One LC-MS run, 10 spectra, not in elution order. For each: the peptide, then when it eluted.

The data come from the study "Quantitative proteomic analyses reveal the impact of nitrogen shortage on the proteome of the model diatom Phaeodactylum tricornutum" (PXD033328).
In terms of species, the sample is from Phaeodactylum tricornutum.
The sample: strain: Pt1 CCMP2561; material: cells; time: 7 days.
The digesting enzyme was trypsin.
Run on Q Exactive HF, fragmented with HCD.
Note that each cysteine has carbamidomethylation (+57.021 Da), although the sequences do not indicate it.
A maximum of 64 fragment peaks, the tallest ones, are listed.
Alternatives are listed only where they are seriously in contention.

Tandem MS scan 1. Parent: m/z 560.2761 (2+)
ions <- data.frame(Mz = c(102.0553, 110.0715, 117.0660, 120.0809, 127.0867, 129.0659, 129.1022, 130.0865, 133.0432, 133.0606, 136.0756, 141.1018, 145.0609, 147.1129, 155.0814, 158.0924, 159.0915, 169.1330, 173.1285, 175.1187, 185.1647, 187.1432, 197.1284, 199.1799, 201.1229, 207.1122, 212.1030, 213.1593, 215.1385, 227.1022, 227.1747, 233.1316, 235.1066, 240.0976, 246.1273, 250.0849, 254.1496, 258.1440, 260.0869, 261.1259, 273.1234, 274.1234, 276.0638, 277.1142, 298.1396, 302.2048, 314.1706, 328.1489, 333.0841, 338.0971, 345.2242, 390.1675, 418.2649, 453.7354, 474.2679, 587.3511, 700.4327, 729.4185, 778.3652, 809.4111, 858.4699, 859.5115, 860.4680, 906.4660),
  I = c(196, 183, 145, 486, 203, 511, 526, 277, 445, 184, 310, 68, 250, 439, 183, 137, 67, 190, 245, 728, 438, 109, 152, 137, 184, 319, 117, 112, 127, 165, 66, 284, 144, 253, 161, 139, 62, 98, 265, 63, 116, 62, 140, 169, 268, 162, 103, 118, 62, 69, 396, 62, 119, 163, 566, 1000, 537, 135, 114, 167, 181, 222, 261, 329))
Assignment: SGDCLLEAVR - confident
What each peak is: {"587.35": "y5", "175.12": "y1", "474.27": "y4", "700.43": "y6", "133.04": "imm(C(cam))", "345.22": "y3", "260.09": "b3", "860.47": "y7", "145.06": "b2", "102.06": "imm(E)", "117.07": "a2", "158.09": "y1-17", "314.17": "int(LEA)", "333.08": "int(GDC)"}
tR = 46.6 min

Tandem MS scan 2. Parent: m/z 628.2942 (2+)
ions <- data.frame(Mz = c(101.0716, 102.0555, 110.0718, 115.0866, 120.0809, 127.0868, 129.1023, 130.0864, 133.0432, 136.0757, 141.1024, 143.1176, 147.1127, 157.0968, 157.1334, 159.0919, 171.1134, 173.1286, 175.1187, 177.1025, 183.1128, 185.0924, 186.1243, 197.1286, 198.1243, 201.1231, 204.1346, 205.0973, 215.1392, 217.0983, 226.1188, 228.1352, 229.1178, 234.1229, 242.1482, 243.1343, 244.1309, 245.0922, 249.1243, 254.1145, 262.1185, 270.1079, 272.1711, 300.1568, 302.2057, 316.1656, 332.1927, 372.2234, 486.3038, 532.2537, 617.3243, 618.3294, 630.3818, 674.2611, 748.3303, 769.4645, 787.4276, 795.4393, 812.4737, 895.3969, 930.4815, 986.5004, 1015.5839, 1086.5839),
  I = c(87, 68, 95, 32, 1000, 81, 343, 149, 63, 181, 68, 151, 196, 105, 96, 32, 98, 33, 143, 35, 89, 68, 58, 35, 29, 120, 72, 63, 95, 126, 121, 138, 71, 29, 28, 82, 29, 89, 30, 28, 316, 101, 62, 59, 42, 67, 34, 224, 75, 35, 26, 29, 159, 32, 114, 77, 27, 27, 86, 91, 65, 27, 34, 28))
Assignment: FNVFTDCPQK - confident
What each peak is: {"120.08": "imm(F)", "129.10": "y1-18", "262.12": "b2", "372.22": "y3", "147.11": "y1", "130.09": "y1-17", "748.33": "y6", "895.40": "y7", "245.09": "b2-17", "101.07": "imm(Q)", "133.04": "imm(C(cam))", "532.25": "y4", "234.12": "a2"}
tR = 45.9 min

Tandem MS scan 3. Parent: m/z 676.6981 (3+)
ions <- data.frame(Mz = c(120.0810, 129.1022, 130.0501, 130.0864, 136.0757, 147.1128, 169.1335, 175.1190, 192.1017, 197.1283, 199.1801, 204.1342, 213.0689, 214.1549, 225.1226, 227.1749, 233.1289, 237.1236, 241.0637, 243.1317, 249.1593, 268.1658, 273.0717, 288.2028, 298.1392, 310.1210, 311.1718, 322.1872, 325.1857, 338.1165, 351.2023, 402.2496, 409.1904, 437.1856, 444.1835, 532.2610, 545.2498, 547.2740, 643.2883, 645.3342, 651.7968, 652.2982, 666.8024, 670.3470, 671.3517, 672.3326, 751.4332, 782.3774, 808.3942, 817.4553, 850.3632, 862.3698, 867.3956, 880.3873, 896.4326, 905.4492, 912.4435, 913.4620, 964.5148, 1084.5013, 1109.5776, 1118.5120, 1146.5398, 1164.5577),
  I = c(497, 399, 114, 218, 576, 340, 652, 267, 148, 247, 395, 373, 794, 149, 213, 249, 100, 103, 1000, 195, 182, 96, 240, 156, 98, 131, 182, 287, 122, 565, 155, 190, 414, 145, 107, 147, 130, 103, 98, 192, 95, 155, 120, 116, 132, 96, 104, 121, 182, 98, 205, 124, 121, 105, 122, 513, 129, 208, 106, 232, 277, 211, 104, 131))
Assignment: LIAEPVAGISATPYQDNLR - confident
What each peak is: {"136.08": "imm(Y)", "905.45": "y7", "199.18": "a2", "175.12": "y1", "227.17": "b2", "645.33": "y5", "402.25": "y3", "808.39": "y6", "288.20": "y2", "1164.56": "y10", "325.19": "int(PVAG)", "751.43": "b8", "298.14": "int(AEP)", "268.17": "int(PVA)"}
tR = 69.9 min

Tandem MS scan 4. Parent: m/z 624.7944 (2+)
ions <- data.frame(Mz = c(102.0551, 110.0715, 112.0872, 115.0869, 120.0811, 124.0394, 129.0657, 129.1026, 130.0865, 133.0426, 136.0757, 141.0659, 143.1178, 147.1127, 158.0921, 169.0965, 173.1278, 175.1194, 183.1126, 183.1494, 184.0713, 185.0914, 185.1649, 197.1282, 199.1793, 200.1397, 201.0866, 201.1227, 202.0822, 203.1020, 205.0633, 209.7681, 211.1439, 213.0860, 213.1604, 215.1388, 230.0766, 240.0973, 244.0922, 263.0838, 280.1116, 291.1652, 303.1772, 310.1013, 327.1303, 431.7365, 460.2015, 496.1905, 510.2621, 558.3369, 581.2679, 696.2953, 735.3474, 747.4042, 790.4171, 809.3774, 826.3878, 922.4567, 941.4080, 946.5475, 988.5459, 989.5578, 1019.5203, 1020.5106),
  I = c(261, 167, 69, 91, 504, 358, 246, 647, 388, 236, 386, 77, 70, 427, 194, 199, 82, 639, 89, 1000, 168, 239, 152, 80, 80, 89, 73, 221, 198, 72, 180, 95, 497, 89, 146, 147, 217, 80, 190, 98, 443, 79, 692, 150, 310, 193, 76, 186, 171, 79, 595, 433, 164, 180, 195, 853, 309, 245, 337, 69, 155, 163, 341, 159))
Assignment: NDPILDYDGAR - confident
What each peak is: {"809.38": "y7", "303.18": "y3", "175.12": "y1", "581.27": "y5", "696.30": "y6", "136.08": "imm(Y)", "1019.52": "y9", "327.13": "b3", "922.46": "y8", "230.08": "b2", "202.08": "a2", "158.09": "y1-17", "244.09": "int(DGA)", "510.26": "y9^2", "310.10": "b3-17", "112.09": "imm(R-17)"}
tR = 42.6 min

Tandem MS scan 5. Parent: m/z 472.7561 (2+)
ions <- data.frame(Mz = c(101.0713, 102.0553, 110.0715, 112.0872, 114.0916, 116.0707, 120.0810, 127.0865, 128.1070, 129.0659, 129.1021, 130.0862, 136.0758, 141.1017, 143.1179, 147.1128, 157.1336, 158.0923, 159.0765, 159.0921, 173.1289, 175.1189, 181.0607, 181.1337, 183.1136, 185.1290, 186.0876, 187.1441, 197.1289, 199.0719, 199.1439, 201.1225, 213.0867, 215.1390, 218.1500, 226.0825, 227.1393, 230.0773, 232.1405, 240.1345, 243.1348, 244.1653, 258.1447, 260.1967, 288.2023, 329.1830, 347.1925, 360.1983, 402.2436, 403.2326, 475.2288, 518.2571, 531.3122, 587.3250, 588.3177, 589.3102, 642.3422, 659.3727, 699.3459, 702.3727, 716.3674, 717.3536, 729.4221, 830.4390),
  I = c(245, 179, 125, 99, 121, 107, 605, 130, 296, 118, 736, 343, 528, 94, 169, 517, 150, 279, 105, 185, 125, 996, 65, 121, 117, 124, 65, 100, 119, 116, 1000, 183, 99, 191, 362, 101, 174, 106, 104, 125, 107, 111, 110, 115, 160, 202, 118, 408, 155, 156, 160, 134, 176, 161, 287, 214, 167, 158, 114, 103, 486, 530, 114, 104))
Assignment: DGLQAIEAK - confident
What each peak is: {"129.10": "y1-18", "147.11": "y1", "218.15": "y2", "130.09": "y1-17", "101.07": "imm(Q)", "329.18": "y3-18", "201.12": "y2-17", "102.06": "imm(E)", "531.31": "y5", "642.34": "y6-17", "659.37": "y6", "347.19": "y3", "258.14": "a3"}
tR = 27.3 min

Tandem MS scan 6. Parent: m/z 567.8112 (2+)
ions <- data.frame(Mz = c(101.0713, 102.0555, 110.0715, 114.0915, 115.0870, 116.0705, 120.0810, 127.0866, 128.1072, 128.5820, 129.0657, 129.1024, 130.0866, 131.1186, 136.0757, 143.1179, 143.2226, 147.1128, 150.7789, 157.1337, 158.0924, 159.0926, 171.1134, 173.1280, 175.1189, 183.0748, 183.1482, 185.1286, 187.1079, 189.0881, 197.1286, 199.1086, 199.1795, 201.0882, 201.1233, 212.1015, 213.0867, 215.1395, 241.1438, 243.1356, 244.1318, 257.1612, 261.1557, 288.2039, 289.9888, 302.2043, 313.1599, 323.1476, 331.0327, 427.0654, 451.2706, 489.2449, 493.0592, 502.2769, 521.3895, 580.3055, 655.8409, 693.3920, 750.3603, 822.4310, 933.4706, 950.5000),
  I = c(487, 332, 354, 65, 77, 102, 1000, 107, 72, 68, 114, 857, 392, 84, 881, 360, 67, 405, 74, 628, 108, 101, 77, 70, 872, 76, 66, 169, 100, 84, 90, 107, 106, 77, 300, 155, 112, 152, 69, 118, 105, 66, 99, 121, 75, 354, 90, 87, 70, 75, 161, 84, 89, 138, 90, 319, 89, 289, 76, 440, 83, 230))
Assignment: ALQEIEYLR - confident
What each peak is: {"136.08": "imm(Y)", "175.12": "y1", "157.13": "a2", "101.07": "imm(Q)", "822.43": "y6", "102.06": "imm(E)", "580.31": "y4", "693.39": "y5", "950.50": "y7", "185.13": "b2", "451.27": "y3", "288.20": "y2", "158.09": "y1-17", "933.47": "y7-17"}
tR = 54.0 min

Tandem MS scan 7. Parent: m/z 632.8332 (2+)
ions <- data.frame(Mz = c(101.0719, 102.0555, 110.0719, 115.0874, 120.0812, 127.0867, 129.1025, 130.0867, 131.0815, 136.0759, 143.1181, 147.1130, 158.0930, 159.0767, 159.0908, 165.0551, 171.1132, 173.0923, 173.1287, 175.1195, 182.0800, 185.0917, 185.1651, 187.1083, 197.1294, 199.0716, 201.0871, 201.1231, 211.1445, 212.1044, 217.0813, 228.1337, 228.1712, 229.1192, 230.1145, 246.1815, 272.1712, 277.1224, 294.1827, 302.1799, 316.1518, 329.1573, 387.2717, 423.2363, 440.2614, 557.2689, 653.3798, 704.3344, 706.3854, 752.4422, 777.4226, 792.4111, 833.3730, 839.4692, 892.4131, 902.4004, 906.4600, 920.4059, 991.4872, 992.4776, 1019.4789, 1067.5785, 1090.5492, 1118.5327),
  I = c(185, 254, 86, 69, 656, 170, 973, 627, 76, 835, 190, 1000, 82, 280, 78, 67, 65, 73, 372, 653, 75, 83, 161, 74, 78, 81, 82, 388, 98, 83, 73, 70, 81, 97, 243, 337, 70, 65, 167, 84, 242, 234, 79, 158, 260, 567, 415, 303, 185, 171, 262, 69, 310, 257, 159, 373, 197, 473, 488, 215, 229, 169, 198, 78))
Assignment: RGDIDFESVVK - confident
What each peak is: {"147.11": "y1", "129.10": "y1-18", "120.08": "imm(F)", "130.09": "y1-17", "557.27": "b5", "991.49": "a9", "920.41": "b8", "902.40": "b8-18", "246.18": "y2", "833.37": "b7", "704.33": "b6", "102.06": "imm(E)", "316.15": "int(ESV)", "329.16": "b3", "1019.48": "b9", "1090.55": "y10-18", "892.41": "a8", "228.17": "y2-18", "1118.53": "b10"}
tR = 44.4 min

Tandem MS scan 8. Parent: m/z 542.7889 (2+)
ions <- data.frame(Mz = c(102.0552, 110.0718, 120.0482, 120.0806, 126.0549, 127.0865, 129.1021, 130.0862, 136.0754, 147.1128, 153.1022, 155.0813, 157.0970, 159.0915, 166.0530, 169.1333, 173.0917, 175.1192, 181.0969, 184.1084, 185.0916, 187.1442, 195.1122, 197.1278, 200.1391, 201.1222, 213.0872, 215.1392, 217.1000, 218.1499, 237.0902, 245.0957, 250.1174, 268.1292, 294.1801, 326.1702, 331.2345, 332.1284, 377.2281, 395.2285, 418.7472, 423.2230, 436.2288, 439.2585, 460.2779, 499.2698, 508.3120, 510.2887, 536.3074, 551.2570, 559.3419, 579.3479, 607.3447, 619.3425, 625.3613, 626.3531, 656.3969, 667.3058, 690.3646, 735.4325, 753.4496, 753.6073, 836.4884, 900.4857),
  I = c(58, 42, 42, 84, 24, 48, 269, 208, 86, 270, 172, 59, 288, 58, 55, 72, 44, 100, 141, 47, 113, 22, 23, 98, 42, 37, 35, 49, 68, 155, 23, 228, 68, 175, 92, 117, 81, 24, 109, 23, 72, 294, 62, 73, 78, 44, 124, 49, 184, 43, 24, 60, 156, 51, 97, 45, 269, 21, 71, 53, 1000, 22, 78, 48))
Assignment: SPM[Oxidation]PPVELAK - confident
What each peak is: {"753.45": "y7", "423.22": "int(PPVE)", "157.10": "a2", "147.11": "y1", "656.40": "y6", "129.10": "y1-18", "245.10": "int(PM[Oxidation])", "130.09": "y1-17", "536.31": "int(PPVEL)", "268.13": "b3-64", "607.34": "int(PPVELA)", "218.15": "y2", "326.17": "int(PVE)", "185.09": "b2", "377.23": "y7^2", "197.13": "int(PV)", "294.18": "int(PPV)", "331.23": "y3", "836.49": "y8-64", "460.28": "y4", "169.13": "int(PV-28)", "217.10": "int(PM[Oxidation]-28)", "102.06": "imm(E)", "735.43": "y7-18", "510.29": "int(PVELA)", "900.49": "y8", "499.27": "y9^2", "200.14": "y2-18", "201.12": "y2-17", "332.13": "b3", "559.34": "y5", "195.11": "int(PP)"}
tR = 28.1 min

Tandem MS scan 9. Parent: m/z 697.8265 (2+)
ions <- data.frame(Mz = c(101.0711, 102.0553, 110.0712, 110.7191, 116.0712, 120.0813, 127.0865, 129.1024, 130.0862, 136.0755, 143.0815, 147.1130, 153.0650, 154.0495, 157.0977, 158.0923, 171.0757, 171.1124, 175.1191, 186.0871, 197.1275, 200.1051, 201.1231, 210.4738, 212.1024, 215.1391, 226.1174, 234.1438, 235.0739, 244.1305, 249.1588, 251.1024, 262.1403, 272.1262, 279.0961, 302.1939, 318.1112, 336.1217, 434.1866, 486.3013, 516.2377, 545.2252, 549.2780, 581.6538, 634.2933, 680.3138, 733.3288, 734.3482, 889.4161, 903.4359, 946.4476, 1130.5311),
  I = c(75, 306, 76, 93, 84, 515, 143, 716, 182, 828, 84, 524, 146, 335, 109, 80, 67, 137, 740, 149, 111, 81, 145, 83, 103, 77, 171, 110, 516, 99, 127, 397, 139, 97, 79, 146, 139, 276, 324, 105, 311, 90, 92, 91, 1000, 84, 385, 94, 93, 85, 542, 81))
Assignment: SM[Oxidation]TLGGVGLEGDDK - confident
What each peak is: {"129.10": "y1-18", "946.45": "y10", "147.11": "y1", "235.07": "b2", "733.33": "y7", "434.19": "y4", "102.06": "imm(E)", "336.12": "b3", "130.09": "y1-17", "262.14": "y2", "318.11": "b3-18", "244.13": "y2-18", "889.42": "y9", "545.23": "y5-18", "171.08": "b2-64"}
tR = 32.3 min

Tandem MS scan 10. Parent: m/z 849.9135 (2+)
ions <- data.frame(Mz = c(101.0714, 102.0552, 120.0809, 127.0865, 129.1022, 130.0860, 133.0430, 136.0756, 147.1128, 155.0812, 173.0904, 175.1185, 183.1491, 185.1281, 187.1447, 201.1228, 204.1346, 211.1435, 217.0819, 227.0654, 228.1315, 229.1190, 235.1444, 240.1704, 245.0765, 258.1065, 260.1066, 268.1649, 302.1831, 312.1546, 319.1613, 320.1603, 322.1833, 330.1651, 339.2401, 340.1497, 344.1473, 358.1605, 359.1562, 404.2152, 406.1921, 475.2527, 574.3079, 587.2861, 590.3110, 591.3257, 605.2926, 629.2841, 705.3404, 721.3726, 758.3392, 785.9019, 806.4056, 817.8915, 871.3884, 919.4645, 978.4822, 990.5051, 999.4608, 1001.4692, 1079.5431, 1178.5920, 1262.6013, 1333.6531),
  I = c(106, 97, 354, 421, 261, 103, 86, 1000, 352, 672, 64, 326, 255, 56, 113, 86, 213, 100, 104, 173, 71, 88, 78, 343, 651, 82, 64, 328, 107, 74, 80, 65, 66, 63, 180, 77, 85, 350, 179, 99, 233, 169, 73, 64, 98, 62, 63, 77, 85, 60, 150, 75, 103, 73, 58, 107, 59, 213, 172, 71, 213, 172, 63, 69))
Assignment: EDLYVTEQFVADAAK - confident
What each peak is: {"136.08": "imm(Y)", "245.08": "b2", "120.08": "imm(F)", "147.11": "y1", "358.16": "b3", "129.10": "y1-18", "1079.54": "y10", "359.16": "int(TEQ)", "227.07": "b2-18", "1178.59": "y11", "475.25": "y5", "101.07": "imm(Q)", "217.08": "a2", "130.09": "y1-17", "404.22": "y4", "102.06": "a1", "201.12": "y2-17", "258.11": "int(ADA)", "340.15": "b3-18", "330.17": "a3", "978.48": "y9"}
tR = 78.4 min